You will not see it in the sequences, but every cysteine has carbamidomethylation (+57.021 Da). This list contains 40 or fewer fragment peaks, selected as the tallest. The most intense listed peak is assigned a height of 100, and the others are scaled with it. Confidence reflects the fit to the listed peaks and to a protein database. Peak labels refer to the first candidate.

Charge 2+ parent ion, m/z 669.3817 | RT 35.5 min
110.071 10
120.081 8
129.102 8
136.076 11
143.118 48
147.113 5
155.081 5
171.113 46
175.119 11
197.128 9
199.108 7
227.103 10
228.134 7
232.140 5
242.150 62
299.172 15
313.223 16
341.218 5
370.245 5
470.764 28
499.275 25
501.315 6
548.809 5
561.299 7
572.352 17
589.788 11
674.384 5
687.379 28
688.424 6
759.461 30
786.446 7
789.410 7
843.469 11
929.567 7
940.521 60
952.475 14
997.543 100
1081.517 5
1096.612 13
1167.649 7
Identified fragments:
- 175.119: y1+
- 232.140: y2+
- 501.315: y5+
- 572.352: y6+
- 687.379: y7+
- 786.446: y8+
- 843.469: y9+
- 940.521: y10+
- 470.764: y10++
- 997.543: y11+
- 499.275: y11++
- 1096.612: y12+
- 548.809: y12++
- 1167.649: y13+
- 171.113: b2+
- 242.150: b3+
- 341.218: b4+
- 143.118: a2+
- 313.223: a4+
- 155.081: GP internal
- 228.134: AVG internal
- 299.172: AAVG internal
First choice: VAAVGPGVDAGLVGR
Chance of being right: 0.99
Other candidates: none close
Molecular formula: C58H100N18O18; Theoretical neutral mass: 1336.7463 Da; Intensity explained: 76%; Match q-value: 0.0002; Order taken from the database: V1-A2, G11-V13

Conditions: Proteins were cut into peptides with trypsin. Spectra from Orbitrap Exploris 480, fragmentation method HCD.